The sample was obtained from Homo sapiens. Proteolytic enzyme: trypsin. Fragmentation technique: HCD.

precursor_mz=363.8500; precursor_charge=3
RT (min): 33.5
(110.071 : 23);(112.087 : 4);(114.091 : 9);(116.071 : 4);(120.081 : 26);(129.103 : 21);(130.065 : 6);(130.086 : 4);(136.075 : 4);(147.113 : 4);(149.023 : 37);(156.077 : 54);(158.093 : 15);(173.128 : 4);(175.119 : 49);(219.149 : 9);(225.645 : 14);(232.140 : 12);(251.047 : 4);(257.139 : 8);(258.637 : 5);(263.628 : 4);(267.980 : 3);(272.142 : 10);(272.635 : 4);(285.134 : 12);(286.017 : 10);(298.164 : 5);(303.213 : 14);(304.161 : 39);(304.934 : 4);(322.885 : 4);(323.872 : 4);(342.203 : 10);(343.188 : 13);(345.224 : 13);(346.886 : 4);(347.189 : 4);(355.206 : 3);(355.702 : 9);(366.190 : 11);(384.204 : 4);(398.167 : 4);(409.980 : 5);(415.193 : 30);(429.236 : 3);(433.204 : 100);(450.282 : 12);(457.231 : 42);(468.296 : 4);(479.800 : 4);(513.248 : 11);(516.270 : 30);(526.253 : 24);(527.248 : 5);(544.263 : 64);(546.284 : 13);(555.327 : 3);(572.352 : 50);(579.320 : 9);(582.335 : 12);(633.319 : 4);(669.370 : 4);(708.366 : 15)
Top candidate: RWNSIEER
Estimated confidence: 90%
Modified residues: none
Molecular formula: C46H72N16O15
Explained intensity: 46%
Protein: E3 ubiquitin-protein ligase CHIP (STUB1, Q9UNE7)
Location: 146-153
Organism: Homo sapiens
Residues whose order the peaks leave open: R1-W2
Fragment assignments:
ion	m/z
y1 +R	175.12
y2 +E	304.16
y3 +E	433.20
y4 +I	546.28
y5 +S	633.32
b2 +RW	343.19
b3 +N	457.23
b4 +S	544.26
b4++	272.64
y1-NH3	158.09
y3-H2O	415.19
b4-H2O	526.25
b4-H2O++	263.63
a3	429.24
a4	516.27
Imm-R-NH3	112.09